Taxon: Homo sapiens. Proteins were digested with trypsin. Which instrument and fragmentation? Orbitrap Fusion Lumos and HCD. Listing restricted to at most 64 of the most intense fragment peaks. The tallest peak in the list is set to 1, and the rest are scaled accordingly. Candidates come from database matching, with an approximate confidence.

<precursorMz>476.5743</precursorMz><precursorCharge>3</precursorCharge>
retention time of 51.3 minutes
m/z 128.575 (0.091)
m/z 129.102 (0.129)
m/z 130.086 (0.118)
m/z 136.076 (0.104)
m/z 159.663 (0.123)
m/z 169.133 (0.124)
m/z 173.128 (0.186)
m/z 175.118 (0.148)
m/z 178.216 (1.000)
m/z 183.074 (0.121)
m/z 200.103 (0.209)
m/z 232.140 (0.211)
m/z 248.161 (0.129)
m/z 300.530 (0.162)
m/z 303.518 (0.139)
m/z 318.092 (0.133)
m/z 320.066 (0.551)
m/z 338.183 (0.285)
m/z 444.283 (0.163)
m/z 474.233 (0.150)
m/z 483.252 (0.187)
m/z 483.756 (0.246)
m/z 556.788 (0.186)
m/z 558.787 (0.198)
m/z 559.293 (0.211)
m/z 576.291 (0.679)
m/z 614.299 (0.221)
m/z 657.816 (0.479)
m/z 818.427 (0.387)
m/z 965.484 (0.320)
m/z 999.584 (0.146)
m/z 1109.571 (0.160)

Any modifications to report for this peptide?
Modified: yes (a diglycine remnant of ubiquitin on K6).

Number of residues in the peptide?
The peptide has 10 residues.

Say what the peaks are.
| m/z | ion |
|---|---|
| 175.12 | y_1 +R |
| 338.18 | y_2 +Y |
| 576.29 | y_4 +TH |
| 818.43 | y_5 +K[GG] |
| 483.25 | y_6 2+ +F |
| 556.79 | y_7 2+ +F |
| 614.30 | y_8 2+ +D |
| 657.82 | y_9 2+ +S |
| 173.13 | a_2 |
| 136.08 | Y immonium |

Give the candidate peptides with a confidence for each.
LSDFFK[GG]THYR (confidence 0.99)

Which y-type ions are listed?
y1, y2, y4, y5, y6, y7, y8 and y9.

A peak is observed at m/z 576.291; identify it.
m/z 576.291 is assigned as y_4, that is, the last 4 residues (THYR), charge 1+.

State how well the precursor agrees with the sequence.
The m/z should be 476.5737 in theory, so the error is +1.2 ppm.

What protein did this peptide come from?
FACT complex subunit SSRP1 (SSRP1, Q08945), residues 85 to 94.